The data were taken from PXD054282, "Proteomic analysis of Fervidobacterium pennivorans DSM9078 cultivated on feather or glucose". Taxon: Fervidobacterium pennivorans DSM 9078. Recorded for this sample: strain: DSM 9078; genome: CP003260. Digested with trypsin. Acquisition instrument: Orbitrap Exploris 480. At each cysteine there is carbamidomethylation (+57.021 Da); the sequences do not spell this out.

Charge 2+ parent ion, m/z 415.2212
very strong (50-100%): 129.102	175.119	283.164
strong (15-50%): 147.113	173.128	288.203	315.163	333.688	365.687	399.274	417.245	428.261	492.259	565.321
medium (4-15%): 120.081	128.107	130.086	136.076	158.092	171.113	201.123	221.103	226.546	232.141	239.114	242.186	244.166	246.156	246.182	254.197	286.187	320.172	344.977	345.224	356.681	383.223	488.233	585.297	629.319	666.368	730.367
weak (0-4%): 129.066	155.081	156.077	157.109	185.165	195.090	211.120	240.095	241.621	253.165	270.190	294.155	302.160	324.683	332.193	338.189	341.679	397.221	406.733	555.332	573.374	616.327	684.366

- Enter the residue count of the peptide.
  7 residues in total.

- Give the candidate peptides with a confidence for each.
  VTHM(+15.99)LGR [99%]

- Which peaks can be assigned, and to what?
  y(1): 175.12
y(5)-CH4SO^2: 283.16
y(5)^2: 315.16
y(4)-CH4SO: 428.26
y(5)-CH4SO: 565.32
y(6)^2: 365.69
y(4): 492.26
y(6)-CH4SO^2: 333.69
a(2): 173.13
y(3): 345.22
y(5): 629.32
y(1)-NH3: 158.09
y(6)-CH4SO: 666.37
p-CH4SO^2: 383.22
b(2): 201.12
y(2): 232.14
y(6): 730.37
y(6)-H2O^2: 356.68
b(3)-H2O: 320.17
y(1)-H2O: 157.11